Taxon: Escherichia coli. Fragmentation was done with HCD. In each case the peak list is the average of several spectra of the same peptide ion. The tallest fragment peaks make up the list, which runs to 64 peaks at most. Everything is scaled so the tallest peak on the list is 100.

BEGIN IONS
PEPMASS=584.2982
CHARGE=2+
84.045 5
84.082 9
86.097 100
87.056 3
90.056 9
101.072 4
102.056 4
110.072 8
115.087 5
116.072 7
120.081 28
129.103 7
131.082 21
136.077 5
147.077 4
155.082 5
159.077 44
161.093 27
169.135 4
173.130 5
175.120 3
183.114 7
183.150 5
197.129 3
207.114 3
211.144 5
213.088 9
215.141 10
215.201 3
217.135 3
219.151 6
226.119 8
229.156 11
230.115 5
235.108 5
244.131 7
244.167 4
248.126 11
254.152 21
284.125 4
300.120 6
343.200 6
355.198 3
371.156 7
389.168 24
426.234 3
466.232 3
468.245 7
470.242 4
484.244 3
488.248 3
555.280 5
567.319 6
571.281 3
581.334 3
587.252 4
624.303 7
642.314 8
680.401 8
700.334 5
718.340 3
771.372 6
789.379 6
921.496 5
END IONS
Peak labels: [(86.097, "imm(L/I)"), (159.077, "b2"), (120.081, "imm(F)"), (161.093, "y2"), (389.168, "int(ATES)"), (131.082, "a2"), (254.152, "b3-H2O"), (248.126, "y3"), (90.056, "y1"), (642.314, "b7-H2O"), (343.200, "b4"), (789.379, "b8-H2O"), (235.108, "int(SF)"), (230.115, "y3-H2O"), (84.045, "imm(E-H2O)"), (555.280, "b6-H2O"), (102.056, "imm(E)"), (244.167, "a3"), (207.114, "int(SF-CO)"), (426.234, "b5-H2O")]
Sequence: ASLATESFISAA (highly likely, 90%)
Formula: C51H82N12O19 | Intensity explained: 59% | Bonds covered: 5 of 11 | Source protein: DNA-directed RNA polymerase subunit beta' (rpoC, P0A8T7) | Position in protein: 1312-1323 | Species: Escherichia coli | Order not shown by the fragments: A1-S2, L3-A4, T5-I9